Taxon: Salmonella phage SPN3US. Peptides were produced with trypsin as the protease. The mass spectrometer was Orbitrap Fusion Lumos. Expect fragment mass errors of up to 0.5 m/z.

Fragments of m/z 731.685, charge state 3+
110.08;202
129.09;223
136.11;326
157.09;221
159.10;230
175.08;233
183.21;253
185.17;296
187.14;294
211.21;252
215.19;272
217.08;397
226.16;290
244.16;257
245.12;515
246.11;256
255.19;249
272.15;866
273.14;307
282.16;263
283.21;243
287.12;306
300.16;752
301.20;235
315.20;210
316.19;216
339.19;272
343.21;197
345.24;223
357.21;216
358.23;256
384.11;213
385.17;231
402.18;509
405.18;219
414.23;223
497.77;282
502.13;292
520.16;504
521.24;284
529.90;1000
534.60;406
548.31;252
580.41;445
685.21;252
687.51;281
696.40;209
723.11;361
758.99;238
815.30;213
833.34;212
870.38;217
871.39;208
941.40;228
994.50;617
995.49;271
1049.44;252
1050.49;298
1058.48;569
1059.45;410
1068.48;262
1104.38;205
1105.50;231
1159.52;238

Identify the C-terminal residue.
Arginine (R)

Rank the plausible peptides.
DGNDYLAATITPQHLM[Oxidation]FNR 99%

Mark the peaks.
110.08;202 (immonium H)
129.09;223 (unassigned)
136.11;326 (immonium Y)
157.09;221 (y1-H2O)
159.10;230 (unassigned)
175.08;233 (y1)
183.21;253 (unassigned)
185.17;296 (unassigned)
187.14;294 (unassigned)
211.21;252 (unassigned)
215.19;272 (unassigned)
217.08;397 (unassigned)
226.16;290 (unassigned)
244.16;257 (unassigned)
245.12;515 (unassigned)
246.11;256 (unassigned)
255.19;249 (unassigned)
272.15;866 (unassigned)
273.14;307 (unassigned)
282.16;263 (unassigned)
283.21;243 (unassigned)
287.12;306 (b3)
300.16;752 (unassigned)
301.20;235 (unassigned)
315.20;210 (unassigned)
316.19;216 (unassigned)
339.19;272 (unassigned)
343.21;197 (unassigned)
345.24;223 (unassigned)
357.21;216 (unassigned)
358.23;256 (unassigned)
384.11;213 (b4-H2O)
385.17;231 (b4-NH3)
402.18;509 (b4)
405.18;219 (unassigned)
414.23;223 (unassigned)
497.77;282 (unassigned)
502.13;292 (unassigned)
520.16;504 (unassigned)
521.24;284 (unassigned)
529.90;1000 (y8++)
534.60;406 (unassigned)
548.31;252 (unassigned)
580.41;445 (y9++)
685.21;252 (unassigned)
687.51;281 (y11++)
696.40;209 (y5)
723.11;361 (y12++)
758.99;238 (unassigned)
815.30;213 (y14++ or y6-H2O)
833.34;212 (y6)
870.38;217 (b16-H2O++)
871.39;208 (unassigned)
941.40;228 (unassigned)
994.50;617 (unassigned)
995.49;271 (unassigned)
1049.44;252 (unassigned)
1050.49;298 (unassigned)
1058.48;569 (y8)
1059.45;410 (y8 13C)
1068.48;262 (unassigned)
1104.38;205 (unassigned)
1105.50;231 (unassigned)
1159.52;238 (y9)

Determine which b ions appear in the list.
b3 and b4.

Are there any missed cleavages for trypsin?
Missed cleavages: none.

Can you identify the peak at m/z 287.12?
m/z: 287.12 | Ion: b3 | Description: the first 3 residues (DGN), charge 1+